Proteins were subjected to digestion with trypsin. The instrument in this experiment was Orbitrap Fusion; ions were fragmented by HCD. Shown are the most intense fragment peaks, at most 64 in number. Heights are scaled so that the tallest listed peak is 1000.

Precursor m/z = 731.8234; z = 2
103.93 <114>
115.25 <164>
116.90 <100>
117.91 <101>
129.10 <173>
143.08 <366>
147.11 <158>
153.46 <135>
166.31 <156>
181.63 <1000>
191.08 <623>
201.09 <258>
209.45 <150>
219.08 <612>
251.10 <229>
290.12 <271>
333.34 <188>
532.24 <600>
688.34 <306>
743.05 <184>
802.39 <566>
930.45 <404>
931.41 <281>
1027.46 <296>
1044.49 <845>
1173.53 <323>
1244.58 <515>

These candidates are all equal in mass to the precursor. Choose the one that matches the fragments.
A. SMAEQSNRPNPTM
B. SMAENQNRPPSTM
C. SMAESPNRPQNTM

B.

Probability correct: 0.99
Interpreted peaks: {"y9": 1044.49, "a2": 191.08, "b2": 219.08, "y5": 532.24, "y7": 802.39, "y11": 1244.58, "y8": 930.45, "y10": 1173.53, "y6": 688.34, "y9-17": 1027.46, "b8": 931.41, "b3": 290.12, "int. AE": 201.09, "y2": 251.10}